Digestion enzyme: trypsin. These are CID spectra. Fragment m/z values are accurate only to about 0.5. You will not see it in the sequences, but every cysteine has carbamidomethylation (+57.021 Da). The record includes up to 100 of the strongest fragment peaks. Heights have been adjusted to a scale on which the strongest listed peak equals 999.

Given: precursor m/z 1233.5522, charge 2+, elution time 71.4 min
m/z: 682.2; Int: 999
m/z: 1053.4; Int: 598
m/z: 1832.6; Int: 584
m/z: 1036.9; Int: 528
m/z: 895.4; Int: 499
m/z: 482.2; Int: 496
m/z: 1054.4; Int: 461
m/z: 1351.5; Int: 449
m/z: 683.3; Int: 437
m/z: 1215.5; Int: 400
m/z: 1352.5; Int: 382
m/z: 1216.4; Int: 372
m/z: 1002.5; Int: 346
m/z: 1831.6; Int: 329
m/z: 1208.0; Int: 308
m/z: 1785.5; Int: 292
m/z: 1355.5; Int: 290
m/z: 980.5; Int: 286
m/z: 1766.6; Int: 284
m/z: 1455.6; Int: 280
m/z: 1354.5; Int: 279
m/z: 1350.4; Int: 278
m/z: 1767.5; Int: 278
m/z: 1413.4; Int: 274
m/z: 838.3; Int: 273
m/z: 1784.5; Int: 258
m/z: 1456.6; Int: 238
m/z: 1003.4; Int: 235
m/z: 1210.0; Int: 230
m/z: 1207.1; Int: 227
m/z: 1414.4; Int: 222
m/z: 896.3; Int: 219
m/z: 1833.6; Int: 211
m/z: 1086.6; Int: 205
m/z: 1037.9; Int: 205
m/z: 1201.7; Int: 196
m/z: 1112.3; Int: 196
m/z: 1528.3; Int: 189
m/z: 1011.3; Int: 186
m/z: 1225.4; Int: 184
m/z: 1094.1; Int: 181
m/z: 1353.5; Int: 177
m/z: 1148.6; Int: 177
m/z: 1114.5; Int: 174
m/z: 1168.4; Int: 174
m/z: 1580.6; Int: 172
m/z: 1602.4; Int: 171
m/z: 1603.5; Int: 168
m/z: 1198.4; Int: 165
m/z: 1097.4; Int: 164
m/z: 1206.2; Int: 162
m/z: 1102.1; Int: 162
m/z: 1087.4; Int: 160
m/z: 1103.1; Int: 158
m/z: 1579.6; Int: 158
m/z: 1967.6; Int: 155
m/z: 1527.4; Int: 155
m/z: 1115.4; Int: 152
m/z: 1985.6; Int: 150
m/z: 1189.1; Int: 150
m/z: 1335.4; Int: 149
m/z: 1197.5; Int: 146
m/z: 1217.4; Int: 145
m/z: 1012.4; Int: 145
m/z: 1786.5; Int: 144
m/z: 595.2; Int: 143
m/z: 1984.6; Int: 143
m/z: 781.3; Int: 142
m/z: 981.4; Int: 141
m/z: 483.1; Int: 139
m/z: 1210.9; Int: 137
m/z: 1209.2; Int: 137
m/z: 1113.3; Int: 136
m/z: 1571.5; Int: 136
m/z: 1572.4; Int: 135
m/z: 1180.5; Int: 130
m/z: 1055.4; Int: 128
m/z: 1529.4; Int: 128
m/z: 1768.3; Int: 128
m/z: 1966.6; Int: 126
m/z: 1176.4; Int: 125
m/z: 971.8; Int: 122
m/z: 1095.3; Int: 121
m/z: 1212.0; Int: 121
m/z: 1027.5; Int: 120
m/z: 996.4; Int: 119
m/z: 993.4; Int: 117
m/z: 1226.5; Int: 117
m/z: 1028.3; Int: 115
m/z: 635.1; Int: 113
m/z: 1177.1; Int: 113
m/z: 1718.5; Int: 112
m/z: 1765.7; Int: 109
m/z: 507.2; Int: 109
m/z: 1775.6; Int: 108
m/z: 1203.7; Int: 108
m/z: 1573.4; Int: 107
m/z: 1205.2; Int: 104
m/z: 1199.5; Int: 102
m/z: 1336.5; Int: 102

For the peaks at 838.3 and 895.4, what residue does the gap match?
With a residue mass of 57.0, glycine (G) matches the gap of 57.1.

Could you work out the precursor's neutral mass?
2465.090 Da; that is (m/z − 1.00728) times 2.

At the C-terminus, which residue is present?
That is arginine (R).

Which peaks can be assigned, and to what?
482.2 is y4+; 483.1 is y4+ iso1; 507.2 is b4+; 595.2 is y5+; 635.1 is b5+; 682.2 is y6+; 683.3 is y6+ iso1; 781.3 is y7+; 838.3 is y8+; 895.4 is y9+; 896.3 is y9+ iso1; 980.5 is y20++; 996.4 is y10+; 1011.3 is b9+; 1012.4 is b9+ iso1; 1036.9 is y21++; 1053.4 is y11+; 1054.4 is y11+ iso1; 1112.3 is b10+; 1113.3 is b10+ iso1; 1168.4 is y12+; 1225.4 is y13+; 1226.5 is y13+ iso1; 1354.5 is y14+; 1355.5 is y14+ iso1; 1413.4 is b13+; 1414.4 is b13+ iso1; 1455.6 is y15+; 1456.6 is y15+ iso1; 1571.5 is b15+; 1572.4 is b15+ iso1; 1766.6 is b18-H2O+; 1767.5 is b18-H2O+ iso1; 1831.6 is y19+; 1984.6 is b20+; 1985.6 is b20+ iso1

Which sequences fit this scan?
DFMLQGGDFTEGDGTGGVSIYGSR [very strong, 99%]